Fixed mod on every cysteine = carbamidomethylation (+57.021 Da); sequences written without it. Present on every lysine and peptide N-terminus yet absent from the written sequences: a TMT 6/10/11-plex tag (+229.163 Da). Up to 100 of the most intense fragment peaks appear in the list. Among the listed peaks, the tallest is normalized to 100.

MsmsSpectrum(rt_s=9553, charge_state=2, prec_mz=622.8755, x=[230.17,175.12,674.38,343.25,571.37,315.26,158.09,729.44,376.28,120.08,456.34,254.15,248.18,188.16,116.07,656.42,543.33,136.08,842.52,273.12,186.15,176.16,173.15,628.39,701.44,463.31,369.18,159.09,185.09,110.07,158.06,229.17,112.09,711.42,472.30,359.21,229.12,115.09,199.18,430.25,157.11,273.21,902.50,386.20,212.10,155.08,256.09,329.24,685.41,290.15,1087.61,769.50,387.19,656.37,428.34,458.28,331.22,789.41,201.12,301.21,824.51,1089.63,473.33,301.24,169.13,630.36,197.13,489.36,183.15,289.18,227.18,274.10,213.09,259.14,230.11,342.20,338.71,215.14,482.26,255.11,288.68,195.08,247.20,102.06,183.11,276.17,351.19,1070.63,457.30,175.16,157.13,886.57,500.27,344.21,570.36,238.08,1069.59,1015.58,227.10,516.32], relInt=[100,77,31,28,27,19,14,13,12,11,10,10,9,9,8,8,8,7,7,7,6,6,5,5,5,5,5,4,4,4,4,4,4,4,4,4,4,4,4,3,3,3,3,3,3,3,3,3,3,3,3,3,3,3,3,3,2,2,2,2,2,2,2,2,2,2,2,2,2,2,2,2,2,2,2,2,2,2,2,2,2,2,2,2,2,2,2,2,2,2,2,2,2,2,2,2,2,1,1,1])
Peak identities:
- y(1) +R, 175.12
- y(2) +D, 290.15
- y(4) +LI, 516.32
- y(6) +GT, 674.38
- y(7) +D, 789.41
- y(8) +L, 902.50
- b(1) +L, 343.25
- b(2) +L, 456.34
- b(3) +D, 571.37
- b(4) +G, 628.39
- b(5) +T, 729.44
- b(6) +L, 842.52
- b(8) +ID, 1070.63
- y(1)-H2O, 157.11
- y(1)-NH3, 158.09
- y(2)-NH3, 273.12
- y(3)-NH3, 386.20
- y(6)-H2O, 656.37
- b(5)-H2O, 711.42
- b(6)-H2O, 824.51
- a(1), 315.26
- a(2), 428.34
- a(5), 701.44
- internal TL-H2O, 197.13
- internal LI-CO, 199.18
- internal LD-CO, 201.12
- internal TL, 215.14
- internal LI, 227.18
- internal LD, 229.12
- internal DGT-H2O, 256.09
- internal DGT, 274.10
- internal LID, 342.20
- internal LDGT, 387.19
- immonium R-NH3, 112.09
- whole tag, 230.17
Interpretation: LLDGTLIDR, probability 99%
Modified residues: only the fixed ones
Explained intensity: 64%

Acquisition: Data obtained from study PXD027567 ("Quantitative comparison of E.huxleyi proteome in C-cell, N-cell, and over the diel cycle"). The analysed material came from Emiliania huxleyi. The proteins had been digested by trypsin. How were the spectra acquired? On Q Exactive HF, using HCD.